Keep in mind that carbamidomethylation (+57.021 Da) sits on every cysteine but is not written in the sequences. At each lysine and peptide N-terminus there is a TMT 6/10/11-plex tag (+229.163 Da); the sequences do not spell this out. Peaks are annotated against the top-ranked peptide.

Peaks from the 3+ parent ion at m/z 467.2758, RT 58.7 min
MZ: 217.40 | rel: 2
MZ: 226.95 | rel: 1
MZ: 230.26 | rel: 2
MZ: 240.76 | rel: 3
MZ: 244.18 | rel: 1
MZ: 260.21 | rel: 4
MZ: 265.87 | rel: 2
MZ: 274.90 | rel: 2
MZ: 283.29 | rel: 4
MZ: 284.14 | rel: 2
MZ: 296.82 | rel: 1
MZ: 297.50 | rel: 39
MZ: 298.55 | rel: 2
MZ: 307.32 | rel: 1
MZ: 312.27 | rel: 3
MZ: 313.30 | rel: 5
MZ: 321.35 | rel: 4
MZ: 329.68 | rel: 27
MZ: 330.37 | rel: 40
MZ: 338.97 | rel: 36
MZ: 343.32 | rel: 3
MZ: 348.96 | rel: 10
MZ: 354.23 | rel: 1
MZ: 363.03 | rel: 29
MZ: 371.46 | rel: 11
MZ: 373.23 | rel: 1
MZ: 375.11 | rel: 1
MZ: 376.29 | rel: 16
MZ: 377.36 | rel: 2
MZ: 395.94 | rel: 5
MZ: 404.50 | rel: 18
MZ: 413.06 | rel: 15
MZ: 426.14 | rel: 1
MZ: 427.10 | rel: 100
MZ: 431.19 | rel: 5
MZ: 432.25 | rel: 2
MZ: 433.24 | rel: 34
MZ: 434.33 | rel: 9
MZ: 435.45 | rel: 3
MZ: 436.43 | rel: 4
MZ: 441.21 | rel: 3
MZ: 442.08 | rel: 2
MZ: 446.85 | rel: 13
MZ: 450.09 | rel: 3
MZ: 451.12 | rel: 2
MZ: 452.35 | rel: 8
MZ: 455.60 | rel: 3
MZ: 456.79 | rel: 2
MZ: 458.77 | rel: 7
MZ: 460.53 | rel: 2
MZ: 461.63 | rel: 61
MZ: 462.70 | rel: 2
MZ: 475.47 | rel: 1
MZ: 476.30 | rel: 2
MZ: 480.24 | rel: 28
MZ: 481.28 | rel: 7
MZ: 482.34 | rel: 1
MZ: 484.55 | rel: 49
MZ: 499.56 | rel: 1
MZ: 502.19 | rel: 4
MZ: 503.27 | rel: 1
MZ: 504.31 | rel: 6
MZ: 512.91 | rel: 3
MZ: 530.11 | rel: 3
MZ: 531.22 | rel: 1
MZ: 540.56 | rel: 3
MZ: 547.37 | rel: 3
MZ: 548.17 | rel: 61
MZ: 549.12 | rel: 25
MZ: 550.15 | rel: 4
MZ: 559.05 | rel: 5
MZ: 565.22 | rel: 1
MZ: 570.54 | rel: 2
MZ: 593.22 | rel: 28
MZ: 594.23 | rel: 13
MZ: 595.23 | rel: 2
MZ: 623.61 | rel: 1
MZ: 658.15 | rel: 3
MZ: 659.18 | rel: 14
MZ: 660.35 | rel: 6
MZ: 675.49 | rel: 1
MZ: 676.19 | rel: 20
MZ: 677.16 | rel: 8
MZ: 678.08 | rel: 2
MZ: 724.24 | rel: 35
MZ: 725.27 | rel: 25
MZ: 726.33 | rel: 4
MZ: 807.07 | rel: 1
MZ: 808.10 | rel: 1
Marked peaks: 376.29 [y(1) +K] | 433.24 [y(2) +G] | 548.17 [y(3) +N(+0.98)] | 676.19 [y(4) +Q] | 338.97 [y(4)++] | 404.50 [y(5)++ +M] | 480.24 [b(2) +IH] | 593.22 [b(3) +L] | 297.50 [b(3)++] | 724.24 [b(4) +M] | 363.03 [b(4)++] | 427.10 [b(5)++ +Q] | 484.55 [b(6)++ +N(+0.98)] | 659.18 [y(4)-NH3] | 377.36 [y(1) isotope] | 434.33 [y(2) isotope] | 481.28 [b(2) isotope] | 549.12 [y(3) isotope] | 594.23 [b(3) isotope] | 660.35 [y(4)-NH3 isotope] | 677.16 [y(4) isotope]
Proposed peptide: IHLMQN(+0.98)GK
Probability: 98%
Modifications: deamidation on N6
Chemical formula: C56[13C]8H108N14[15N]2O16S
Calculated monoisotopic mass: 1398.8059 Da
Share of listed intensity explained: 62%
Measured neutral mass: 1398.806 Da

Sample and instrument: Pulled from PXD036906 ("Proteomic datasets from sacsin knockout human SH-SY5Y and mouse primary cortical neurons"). The sample was obtained from Mus musculus. Digestion protease: trypsin. The experiment used CID for fragmentation. Fragments were measured at unit resolution, so match them within 0.5 m/z.